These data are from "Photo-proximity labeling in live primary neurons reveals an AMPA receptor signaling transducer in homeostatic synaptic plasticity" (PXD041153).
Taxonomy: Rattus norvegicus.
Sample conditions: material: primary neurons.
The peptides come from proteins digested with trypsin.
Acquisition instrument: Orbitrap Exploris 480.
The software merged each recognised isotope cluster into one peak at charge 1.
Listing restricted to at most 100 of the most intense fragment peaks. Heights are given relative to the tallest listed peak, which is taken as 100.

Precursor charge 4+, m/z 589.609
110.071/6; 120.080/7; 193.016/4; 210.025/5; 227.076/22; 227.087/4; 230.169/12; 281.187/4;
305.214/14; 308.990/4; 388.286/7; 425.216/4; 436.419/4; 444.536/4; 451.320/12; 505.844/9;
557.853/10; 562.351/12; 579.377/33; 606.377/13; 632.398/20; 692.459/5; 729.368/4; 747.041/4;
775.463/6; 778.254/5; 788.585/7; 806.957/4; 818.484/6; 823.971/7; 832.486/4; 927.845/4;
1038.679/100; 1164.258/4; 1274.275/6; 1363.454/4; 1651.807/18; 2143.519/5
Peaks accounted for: 451.32 -> y1 +K[TMTpro] | 579.38 -> y2 +Q | 692.46 -> y3 +I | 606.38 -> b3 +[TMTpro]-ITS | 1038.68 -> b4 +K[TMTpro] | 632.40 -> b6++ +PQ | 832.49 -> b10++ | 562.35 -> y2-NH3 | 823.97 -> b10-NH3++ | 305.21 -> cleaved tag
Plausible peptides: {"[TMTpro]-ITSK[TMTpro]PQGTNQIQK[TMTpro]": "99%"}
Calculated monoisotopic mass: 2354.4103 Da; Backbone bonds with an ion: 6 of 12; Measured neutral mass: 2354.407 Da; Order taken from the database: I1-S3, P5-Q6, G7-Q10